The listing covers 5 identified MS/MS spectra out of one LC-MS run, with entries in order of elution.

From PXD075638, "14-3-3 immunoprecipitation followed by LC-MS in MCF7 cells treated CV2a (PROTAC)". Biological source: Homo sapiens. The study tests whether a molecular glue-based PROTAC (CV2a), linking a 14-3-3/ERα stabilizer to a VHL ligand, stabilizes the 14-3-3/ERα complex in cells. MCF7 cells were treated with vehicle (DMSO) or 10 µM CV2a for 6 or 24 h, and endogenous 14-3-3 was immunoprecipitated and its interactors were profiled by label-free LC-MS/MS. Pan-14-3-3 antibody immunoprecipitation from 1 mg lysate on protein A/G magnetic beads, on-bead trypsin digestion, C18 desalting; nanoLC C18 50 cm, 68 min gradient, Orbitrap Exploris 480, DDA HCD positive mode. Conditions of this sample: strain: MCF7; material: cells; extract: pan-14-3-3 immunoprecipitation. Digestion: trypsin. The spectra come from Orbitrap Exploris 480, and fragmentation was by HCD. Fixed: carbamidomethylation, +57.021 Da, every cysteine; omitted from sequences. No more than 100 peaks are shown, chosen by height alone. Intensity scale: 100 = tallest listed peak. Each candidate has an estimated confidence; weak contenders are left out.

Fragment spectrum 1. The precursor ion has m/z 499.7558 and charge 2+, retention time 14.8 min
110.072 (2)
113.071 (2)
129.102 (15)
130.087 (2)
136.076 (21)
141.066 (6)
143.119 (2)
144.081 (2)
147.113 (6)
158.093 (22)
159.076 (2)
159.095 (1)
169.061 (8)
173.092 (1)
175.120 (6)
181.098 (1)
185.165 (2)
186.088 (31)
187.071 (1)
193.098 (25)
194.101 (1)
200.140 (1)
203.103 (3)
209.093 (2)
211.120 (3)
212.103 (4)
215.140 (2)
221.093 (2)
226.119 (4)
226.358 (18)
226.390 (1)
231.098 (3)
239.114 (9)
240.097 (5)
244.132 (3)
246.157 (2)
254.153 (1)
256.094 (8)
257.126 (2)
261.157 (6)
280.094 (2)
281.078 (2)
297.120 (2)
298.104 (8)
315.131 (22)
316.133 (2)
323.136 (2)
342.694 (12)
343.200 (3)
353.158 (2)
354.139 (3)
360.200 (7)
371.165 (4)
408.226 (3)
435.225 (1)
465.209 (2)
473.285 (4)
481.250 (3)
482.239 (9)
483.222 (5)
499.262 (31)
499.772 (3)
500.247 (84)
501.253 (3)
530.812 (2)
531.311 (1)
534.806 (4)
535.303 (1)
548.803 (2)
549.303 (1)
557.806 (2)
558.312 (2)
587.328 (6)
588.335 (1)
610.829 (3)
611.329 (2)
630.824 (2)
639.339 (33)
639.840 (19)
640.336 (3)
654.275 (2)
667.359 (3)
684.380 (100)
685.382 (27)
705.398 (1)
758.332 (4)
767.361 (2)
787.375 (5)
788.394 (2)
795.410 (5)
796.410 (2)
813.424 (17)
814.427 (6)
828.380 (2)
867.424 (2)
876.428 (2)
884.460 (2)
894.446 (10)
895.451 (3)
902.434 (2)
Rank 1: NAEPNINAR
ID confidence: secure
Molecular formula: C40H67N15O15
Mass error: +2.9 ppm
Matched intensity: 40%
Source protein: Unconventional myosin-Vb (MYO5B, Q9ULV0)
Organism: Homo sapiens
Neutral mass: 997.497 Da
Identified fragments:
a2: 158.093
a2 isotope: 159.095
b2-NH3: 169.061
y1: 175.120
b2: 186.088
int(PN): 212.103
y2: 246.157
b3-H2O: 297.120
b3-NH3: 298.104
b3: 315.131
b3 isotope: 316.133
y6²⁺: 342.694
y3: 360.200
y4: 473.285
y5: 587.328
y5 isotope: 588.335
y6-NH3: 667.359
y6: 684.380
y6 isotope: 685.382
y7-H2O: 795.410
y7-H2O isotope: 796.410
y7: 813.424
y7 isotope: 814.427
y8: 884.460

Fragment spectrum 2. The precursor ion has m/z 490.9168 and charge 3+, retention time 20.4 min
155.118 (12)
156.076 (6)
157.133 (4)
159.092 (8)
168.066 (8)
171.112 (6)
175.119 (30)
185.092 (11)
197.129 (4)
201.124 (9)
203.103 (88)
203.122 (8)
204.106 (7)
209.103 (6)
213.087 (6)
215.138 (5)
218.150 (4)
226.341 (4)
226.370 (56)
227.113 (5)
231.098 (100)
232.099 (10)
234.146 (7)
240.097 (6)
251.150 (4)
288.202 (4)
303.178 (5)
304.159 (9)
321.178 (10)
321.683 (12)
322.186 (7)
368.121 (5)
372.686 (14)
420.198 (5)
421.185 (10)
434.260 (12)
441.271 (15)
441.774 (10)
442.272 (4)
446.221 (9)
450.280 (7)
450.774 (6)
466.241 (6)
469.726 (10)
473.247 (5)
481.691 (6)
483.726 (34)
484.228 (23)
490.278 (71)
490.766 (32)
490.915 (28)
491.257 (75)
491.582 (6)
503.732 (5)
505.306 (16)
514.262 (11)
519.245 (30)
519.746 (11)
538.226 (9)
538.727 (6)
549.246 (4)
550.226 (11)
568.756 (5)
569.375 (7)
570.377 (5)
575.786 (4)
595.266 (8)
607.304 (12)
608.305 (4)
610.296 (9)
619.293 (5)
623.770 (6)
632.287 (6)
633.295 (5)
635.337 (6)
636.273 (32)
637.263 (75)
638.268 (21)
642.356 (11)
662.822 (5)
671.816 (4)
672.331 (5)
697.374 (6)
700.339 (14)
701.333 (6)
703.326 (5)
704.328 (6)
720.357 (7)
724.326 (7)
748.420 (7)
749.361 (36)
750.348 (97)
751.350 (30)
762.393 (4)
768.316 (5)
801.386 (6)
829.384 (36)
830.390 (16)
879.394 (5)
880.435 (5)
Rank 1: VREEWEHAISSK
ID confidence: secure
Molecular formula: C64H99N19O21
Mass error: +1.5 ppm
Matched intensity: 21%
Source protein: E3 ubiquitin-protein ligase MYCBP2 (MYCBP2, O75592)
Organism: Homo sapiens
Neutral mass: 1469.729 Da
Identified fragments:
imm(W): 159.092
y2: 234.146
y3: 321.178
y6²⁺: 321.683
y6²⁺ isotope: 322.186
y4: 434.260
b7²⁺: 483.726
b7²⁺ isotope: 484.228
prec³⁺: 490.915
y5: 505.306
b4: 514.262
b8²⁺: 519.245
b8²⁺ isotope: 519.746
b9²⁺: 575.786
b10-H2O²⁺: 610.296
b10²⁺: 619.293
y6: 642.356
b11²⁺: 662.822
b5: 700.339
a6: 801.386
b6: 829.384
b6 isotope: 830.390

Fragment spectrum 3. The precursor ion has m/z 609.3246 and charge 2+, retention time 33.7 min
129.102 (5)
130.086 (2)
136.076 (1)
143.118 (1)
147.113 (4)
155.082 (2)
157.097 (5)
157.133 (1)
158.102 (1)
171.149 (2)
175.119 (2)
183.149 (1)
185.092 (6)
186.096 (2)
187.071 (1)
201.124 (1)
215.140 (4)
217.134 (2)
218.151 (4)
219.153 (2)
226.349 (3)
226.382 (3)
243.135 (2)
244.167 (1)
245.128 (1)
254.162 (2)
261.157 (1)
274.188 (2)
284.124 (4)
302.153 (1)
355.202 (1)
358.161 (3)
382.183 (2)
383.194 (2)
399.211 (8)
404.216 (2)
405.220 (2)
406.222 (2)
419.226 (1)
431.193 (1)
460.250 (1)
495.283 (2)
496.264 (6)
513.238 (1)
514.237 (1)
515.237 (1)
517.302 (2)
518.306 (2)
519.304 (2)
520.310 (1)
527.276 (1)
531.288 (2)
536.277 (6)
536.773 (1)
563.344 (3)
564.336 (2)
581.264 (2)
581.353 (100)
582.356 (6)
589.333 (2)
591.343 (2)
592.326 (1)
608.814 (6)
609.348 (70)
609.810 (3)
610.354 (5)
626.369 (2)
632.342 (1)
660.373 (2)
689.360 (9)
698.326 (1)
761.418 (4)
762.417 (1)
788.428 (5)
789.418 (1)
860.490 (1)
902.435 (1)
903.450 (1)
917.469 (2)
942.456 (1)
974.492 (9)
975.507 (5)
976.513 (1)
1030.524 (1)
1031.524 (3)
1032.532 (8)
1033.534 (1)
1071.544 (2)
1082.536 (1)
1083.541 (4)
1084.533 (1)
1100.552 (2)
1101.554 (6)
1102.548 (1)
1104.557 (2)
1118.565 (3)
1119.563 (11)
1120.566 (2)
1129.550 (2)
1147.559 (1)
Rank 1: IEDVTAGLSANK
ID confidence: probable
Molecular formula: C51H88N14O20
Mass error: +3.9 ppm
Matched intensity: 8%
Source protein: Pleckstrin homology domain-containing family A member 7 (PLEKHA7, Q6IQ23)
Organism: Homo sapiens
Neutral mass: 1216.635 Da
Identified fragments:
y1-H2O: 129.102
y1-NH3: 130.086
y1: 147.113
a2: 215.140
b2: 243.135
y2: 261.157
b3: 358.161
y4: 419.226
y6: 589.333
y7: 660.373
y8: 761.418
y8 isotope: 762.417
y9: 860.490
b11: 1071.544
y11: 1104.557
Apparently also in the isolation window: FPGEVGTAGEVR (2+, m/z 609.81): y1 175.119, b2 245.128, y2 274.188, b3 302.153, b4 431.193, y4 460.250, y5 531.288, y6 632.342, y7 689.360, y8 788.428, y9 917.469, y10 974.492

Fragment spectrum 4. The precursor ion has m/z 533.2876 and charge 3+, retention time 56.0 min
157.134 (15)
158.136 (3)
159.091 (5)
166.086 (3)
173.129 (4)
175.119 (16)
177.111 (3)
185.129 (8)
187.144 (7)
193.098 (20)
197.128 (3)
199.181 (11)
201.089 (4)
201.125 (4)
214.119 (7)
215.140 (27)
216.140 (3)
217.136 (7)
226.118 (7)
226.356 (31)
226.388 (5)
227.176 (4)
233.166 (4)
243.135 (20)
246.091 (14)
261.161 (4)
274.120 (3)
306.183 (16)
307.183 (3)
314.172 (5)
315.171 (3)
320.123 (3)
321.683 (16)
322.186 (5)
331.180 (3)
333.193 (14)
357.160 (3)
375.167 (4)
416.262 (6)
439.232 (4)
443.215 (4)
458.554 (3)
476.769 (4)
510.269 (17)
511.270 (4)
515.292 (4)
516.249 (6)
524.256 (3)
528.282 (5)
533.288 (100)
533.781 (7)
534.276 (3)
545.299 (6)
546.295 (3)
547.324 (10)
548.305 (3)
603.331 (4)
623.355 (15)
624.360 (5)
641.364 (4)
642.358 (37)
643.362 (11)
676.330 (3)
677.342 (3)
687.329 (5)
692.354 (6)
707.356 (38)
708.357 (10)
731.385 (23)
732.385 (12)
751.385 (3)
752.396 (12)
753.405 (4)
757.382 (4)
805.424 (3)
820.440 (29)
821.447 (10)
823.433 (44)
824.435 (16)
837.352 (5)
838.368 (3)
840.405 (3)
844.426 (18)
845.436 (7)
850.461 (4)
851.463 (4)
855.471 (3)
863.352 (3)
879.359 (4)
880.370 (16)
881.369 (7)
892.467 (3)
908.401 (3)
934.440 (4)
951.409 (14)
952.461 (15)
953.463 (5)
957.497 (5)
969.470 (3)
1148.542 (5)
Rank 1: AAALSGGLLSDPELQR
ID confidence: probable
Molecular formula: C68H116N20O24
Mass error: -3.9 ppm
Matched intensity: 31%
Source protein: Non-receptor tyrosine-protein kinase TNK1 (TNK1, Q13470)
Organism: Homo sapiens
Neutral mass: 1596.841 Da
Identified fragments:
y1: 175.119
b3: 214.119
y5²⁺: 321.683
y5²⁺ isotope: 322.186
y3: 416.262
b7-H2O: 510.269
b7-H2O isotope: 511.270
b7: 528.282
prec³⁺: 533.288
y4: 545.299
b8-H2O: 623.355
b8-H2O isotope: 624.360
b8: 641.364
y5: 642.358
y5 isotope: 643.362
y6: 757.382
y7: 844.426
y7 isotope: 845.436
y8: 957.497
Apparently also in the isolation window: GGMLCTLWK (2+, m/z 533.26): b3 246.091, y2 333.193, y4 547.324, y5 707.356, y6 820.440

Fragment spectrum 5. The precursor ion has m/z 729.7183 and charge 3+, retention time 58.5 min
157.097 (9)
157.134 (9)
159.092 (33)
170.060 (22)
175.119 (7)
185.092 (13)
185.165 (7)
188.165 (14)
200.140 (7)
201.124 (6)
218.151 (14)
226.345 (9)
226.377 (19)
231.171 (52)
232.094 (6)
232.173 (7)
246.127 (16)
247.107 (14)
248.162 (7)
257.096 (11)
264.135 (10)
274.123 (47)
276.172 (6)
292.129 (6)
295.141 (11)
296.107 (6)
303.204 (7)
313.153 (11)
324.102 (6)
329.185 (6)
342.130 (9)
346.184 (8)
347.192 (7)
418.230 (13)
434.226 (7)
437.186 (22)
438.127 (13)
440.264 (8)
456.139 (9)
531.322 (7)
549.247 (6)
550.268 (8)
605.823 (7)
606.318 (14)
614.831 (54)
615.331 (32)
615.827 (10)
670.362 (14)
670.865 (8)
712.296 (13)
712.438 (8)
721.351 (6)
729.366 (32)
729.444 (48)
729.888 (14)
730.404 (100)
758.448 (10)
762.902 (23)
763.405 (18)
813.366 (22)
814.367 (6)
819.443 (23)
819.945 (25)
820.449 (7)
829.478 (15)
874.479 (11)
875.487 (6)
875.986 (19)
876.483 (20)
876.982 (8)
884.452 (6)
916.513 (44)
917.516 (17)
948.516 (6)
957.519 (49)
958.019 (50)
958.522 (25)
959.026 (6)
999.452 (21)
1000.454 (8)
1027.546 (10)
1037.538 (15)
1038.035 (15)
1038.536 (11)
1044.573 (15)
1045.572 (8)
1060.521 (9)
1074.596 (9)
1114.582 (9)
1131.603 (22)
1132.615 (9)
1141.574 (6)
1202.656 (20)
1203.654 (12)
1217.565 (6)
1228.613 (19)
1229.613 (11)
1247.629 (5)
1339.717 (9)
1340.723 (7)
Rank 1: LCYLIGQHGASLSSFLHGVK
ID confidence: secure
Molecular formula: C99H155N27O27S
Mass error: +1.1 ppm
Matched intensity: 34%
Source protein: Alsin (ALS2, Q96Q42)
Organism: Homo sapiens
Neutral mass: 2186.133 Da
Identified fragments:
a2: 246.127
b2: 274.123
y3: 303.204
int(GASL): 329.185
b3: 437.186
y4: 440.264
b4: 550.268
y13²⁺: 670.362
y13²⁺ isotope: 670.865
y15²⁺: 762.902
y15²⁺ isotope: 763.405
y16²⁺: 819.443
y16²⁺ isotope: 819.945
y16²⁺ 2nd isotope: 820.449
y8: 874.479
y8 isotope: 875.487
y17²⁺: 875.986
y17²⁺ isotope: 876.483
y17²⁺ 2nd isotope: 876.982
y18-H2O²⁺: 948.516
y18²⁺: 957.519
y18²⁺ isotope: 958.019
y18²⁺ 2nd isotope: 958.522
y18²⁺ 3rd isotope: 959.026
y19²⁺: 1037.538
y19²⁺ isotope: 1038.035
y19²⁺ 2nd isotope: 1038.536
y10: 1074.596
y12: 1202.656
y12 isotope: 1203.654
y13: 1339.717
y13 isotope: 1340.723